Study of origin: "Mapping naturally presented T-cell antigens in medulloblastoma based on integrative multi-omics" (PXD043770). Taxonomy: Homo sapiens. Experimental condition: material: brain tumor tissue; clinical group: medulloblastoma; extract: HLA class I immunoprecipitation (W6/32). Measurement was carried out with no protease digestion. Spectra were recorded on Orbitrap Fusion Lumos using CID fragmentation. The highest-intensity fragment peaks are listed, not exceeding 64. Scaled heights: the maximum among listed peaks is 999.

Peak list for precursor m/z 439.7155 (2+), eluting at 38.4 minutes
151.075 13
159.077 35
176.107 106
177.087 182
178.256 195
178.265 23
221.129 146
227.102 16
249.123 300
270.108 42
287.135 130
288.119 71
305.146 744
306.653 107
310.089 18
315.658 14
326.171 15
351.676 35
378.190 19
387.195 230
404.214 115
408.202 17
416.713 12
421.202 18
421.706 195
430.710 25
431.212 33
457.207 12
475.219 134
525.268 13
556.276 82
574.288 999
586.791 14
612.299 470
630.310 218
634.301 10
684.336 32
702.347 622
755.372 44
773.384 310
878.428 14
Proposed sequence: FTPEVQAS
Estimated probability: 98%
Chemical formula: C39H59N9O14; Theoretical neutral mass: 877.4181 Da; Precursor error: -1.9 ppm; Cleavages seen: 5 of 7; Neutral mass: 877.416 Da; Order taken from the database: F1-T2, P3-E4
Peak identities: 177.087 is y2 | 305.146 is y3 | 404.214 is y4 | 630.310 is y6 | 249.123 is b2 | 475.219 is b4 | 574.288 is b5 | 702.347 is b6 | 773.384 is b7 | 159.077 is y2-H2O | 287.135 is y3-H2O | 288.119 is y3-NH3 | 612.299 is y6-H2O | 457.207 is b4-H2O | 556.276 is b5-H2O | 684.336 is b6-H2O | 755.372 is b7-H2O | 221.129 is a2 | 430.710 is prec-H2O 2+ | 878.428 is prec | 227.102 is int. PE | 326.171 is int. PEV | 525.268 is int. PEVQA